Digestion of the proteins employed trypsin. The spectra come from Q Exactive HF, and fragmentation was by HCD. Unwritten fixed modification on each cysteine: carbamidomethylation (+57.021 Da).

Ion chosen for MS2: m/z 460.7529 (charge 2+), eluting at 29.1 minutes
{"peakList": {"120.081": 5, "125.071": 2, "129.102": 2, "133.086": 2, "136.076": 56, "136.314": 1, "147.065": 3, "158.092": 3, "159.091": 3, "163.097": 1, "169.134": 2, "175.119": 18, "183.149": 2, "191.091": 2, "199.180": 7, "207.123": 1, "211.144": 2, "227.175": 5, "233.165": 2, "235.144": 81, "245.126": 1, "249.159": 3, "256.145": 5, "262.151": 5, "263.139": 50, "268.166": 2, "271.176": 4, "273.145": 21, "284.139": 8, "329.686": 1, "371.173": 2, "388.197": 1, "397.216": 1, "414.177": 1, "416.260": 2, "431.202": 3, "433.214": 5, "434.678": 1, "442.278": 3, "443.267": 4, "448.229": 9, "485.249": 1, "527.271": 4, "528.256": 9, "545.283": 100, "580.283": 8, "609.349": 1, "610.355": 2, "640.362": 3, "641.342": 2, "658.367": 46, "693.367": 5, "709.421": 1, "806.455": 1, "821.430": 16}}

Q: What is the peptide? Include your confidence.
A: VYLPWSR
Posterior probability: 0.99

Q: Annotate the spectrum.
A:
| m/z | ion |
|---|---|
| 136.076 | Y immonium |
| 158.092 | y1-NH3 |
| 159.091 | W immonium |
| 175.119 | y1 |
| 183.149 | LP-CO internal |
| 211.144 | LP internal |
| 235.144 | a2 |
| 245.126 | b2-H2O |
| 256.145 | PW-CO internal |
| 262.151 | y2 |
| 263.139 | b2 |
| 273.145 | y4²⁺ |
| 284.139 | PW internal |
| 329.686 | y5²⁺ |
| 371.173 | PWS internal |
| 431.202 | y3-NH3 |
| 448.229 | y3 |
| 527.271 | y4-H2O |
| 528.256 | y4-NH3 |
| 545.283 | y4 |
| 640.362 | y5-H2O |
| 641.342 | b5-H2O |
| 658.367 | y5 |
| 821.430 | y6 |

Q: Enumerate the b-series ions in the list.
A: b2.